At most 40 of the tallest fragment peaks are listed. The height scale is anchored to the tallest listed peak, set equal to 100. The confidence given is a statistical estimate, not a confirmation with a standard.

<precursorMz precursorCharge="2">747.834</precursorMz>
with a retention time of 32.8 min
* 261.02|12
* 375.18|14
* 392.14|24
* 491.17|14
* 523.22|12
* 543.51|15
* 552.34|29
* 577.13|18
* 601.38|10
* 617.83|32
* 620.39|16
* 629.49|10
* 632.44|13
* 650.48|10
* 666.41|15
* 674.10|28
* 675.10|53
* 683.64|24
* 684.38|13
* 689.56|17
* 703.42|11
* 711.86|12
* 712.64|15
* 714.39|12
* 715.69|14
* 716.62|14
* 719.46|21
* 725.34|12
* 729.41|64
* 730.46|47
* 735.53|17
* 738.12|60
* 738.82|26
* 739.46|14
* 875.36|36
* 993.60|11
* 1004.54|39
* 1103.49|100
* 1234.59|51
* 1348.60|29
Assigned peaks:
261.02: y2
392.14: y3
491.17: y4
620.39: y5
875.36: b7
1004.54: b8
1103.49: b9
552.34: b9 2+
1234.59: b10
617.83: b10 2+
1348.60: b11
375.18: y3-NH3
738.82: parent-H2O 2+
Ranking:
1. RQENFAEEVMNQ [secure]
Modified residues: none | Molecular formula: C61H95N19O23S | From protein: Elongation factor Ts (tsf, P80700) | Protein positions: 279-290 | Neutral mass: 1493.653 Da

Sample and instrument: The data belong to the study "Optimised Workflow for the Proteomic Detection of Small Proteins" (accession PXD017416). Species of origin: Bacillus subtilis subsp. subtilis str. 168. Experimental condition: strain: 168 trp+; material: cells (intracellular proteins); extract: Lys-C digest; method: LTQ Orbitrap Elite, CID. The technique used to fragment the peptides was CID. Expect fragment mass errors of up to 0.5 m/z.